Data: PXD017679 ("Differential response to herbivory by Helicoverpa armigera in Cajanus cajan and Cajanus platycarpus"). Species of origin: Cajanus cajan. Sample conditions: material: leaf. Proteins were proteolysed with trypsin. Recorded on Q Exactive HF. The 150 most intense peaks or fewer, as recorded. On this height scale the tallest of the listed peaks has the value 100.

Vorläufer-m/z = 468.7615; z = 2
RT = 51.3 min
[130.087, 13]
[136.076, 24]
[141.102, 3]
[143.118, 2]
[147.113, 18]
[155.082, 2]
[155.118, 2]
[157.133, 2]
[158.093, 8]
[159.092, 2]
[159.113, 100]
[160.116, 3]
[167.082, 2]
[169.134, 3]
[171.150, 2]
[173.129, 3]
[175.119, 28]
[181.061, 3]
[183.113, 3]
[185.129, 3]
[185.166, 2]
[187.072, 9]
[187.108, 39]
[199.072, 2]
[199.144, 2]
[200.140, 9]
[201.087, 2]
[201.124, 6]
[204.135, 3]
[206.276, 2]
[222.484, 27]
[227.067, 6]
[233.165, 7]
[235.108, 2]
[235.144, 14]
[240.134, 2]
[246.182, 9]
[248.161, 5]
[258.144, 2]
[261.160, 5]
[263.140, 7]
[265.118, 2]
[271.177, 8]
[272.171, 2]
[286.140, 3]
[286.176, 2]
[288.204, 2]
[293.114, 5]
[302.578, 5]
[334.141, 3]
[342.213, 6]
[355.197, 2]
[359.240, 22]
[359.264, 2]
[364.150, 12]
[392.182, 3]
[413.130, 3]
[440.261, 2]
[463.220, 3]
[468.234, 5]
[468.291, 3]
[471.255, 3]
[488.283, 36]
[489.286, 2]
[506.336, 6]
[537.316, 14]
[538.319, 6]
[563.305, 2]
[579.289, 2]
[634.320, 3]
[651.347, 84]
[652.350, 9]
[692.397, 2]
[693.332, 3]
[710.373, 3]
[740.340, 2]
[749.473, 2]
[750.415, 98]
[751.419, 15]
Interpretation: SVVYEALR, firm
Chemical formula: C42H69N11O13
Error: +0.9 ppm
Explained intensity: 71%
Backbone bonds with an ion: 6 of 7
Protein's organism: Cajanus cajan
Fragment annotation: 136.076 imm Y; 157.133 int. AL-CO; 158.093 y1-NH3; 159.113 a2; 160.116 a2 M+1; 171.150 int. VV-CO; 175.119 y1; 185.129 int. AL; 187.108 b2; 199.144 int. VV; 201.087 int. EA; 235.144 int. VY-CO; 263.140 int. VY; 265.118 int. YE-CO; 271.177 y2-NH3; 286.176 b3; 288.204 y2; 293.114 int. YE; 342.213 y3-NH3; 359.240 y3; 364.150 int. YEA; 392.182 int. VYE; 463.220 int. VYEA; 471.255 y4-NH3; 488.283 y4; 489.286 y4 M+1; 634.320 y5-NH3; 651.347 y5; 652.350 y5 M+1; 750.415 y6; 751.419 y6 M+1